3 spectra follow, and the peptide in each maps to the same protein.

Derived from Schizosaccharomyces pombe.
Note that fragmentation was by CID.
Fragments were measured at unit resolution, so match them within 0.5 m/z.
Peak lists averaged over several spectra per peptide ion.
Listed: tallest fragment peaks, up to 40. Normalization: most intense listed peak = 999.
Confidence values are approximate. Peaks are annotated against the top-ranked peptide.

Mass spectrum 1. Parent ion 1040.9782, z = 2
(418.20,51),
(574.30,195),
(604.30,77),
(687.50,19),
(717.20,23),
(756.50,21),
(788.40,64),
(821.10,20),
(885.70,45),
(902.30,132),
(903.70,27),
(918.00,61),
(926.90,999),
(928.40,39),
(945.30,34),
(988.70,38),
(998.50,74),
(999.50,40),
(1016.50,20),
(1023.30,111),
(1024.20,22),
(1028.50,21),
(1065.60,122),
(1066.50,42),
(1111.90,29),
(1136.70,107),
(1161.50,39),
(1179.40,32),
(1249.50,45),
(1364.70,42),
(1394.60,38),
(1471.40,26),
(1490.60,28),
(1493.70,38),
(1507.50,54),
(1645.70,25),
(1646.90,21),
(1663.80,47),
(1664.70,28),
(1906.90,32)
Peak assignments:
  418.20 y_3
  574.30 y_5
  687.50 y_6
  788.40 y_7
  902.30 y_8
  1065.60 y_9
  1136.70 y_10
  1249.50 y_11
  1364.70 y_12
  1493.70 y_13
  926.90 y_16 2+
  717.20 b_6
  945.30 b_8
  1016.50 b_9
  1179.40 b_10
  1394.60 b_12
  1507.50 b_13
  1663.80 b_15
  1906.90 b_17
  918.00 y_16-H2O 2+
  928.40 b_8-NH3
  998.50 b_9-H2O
  1161.50 b_10-H2O
  1490.60 b_13-NH3
  1645.70 b_15-H2O
  999.50 b_9-H2O M+1
  1066.50 y_9 M+1
  1664.70 b_15 M+1
Proposed sequence: EVPM[+15.9949]DEDLAYNTLGVQDR
Match confidence: very strong, 99%

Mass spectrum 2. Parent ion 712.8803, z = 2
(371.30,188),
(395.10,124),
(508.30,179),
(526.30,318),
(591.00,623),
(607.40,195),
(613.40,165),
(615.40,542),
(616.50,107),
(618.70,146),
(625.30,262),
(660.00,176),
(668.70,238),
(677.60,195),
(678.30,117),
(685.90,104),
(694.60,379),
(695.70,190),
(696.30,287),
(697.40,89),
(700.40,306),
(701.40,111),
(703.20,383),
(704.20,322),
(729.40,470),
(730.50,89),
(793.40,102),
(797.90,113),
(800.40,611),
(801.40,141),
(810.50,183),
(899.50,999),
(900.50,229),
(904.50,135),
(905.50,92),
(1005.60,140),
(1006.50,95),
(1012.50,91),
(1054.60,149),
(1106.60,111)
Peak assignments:
  371.30 y_3
  615.40 y_5
  729.40 y_6
  800.40 y_7
  899.50 y_8
  1012.50 y_9
  591.00 y_11 2+
  526.30 b_5
  625.30 b_6
  696.30 b_7
  810.50 b_8
  1054.60 b_10
  395.10 b_4-H2O
  508.30 b_5-H2O
  607.40 b_6-H2O
  678.30 b_7-H2O
  793.40 b_8-NH3
  616.50 y_5 M+1
  697.40 b_7 M+1
  730.50 y_6 M+1
  801.40 y_7 M+1
  900.50 y_8 M+1
Proposed sequence: EDPAIVANPFPVR
Match confidence: very strong, 99%

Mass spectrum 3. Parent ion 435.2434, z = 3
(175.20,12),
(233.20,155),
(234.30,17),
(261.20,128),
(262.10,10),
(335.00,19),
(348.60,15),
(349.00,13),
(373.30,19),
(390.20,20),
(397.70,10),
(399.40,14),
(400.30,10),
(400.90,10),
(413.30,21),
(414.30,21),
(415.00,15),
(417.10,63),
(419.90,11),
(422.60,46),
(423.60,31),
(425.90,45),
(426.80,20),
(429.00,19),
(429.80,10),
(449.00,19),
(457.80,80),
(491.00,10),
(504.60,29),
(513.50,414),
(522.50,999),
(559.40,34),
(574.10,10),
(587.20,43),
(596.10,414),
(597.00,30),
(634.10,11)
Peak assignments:
  559.40 y_5
  422.60 y_7 2+
  457.80 y_8 2+
  522.50 y_9 2+
  596.10 y_10 2+
  261.20 b_2
  413.30 y_7-H2O 2+
  513.50 y_9-H2O 2+
  233.20 a_2 or y_6 3+
Proposed sequence: IFEAFHSALLR
Match confidence: very strong, 99%

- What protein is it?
  Probable ubiquitin carboxyl-terminal hydrolase 2 (ubp2, Q9P3U0).

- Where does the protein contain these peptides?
  EDPAIVANPFPVR (279-291), IFEAFHSALLR (420-430), EVPMDEDLAYNTLGVQDR (534-551).

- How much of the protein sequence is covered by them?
  The peptides cover 42 of the 1141 residues, i.e. 4%.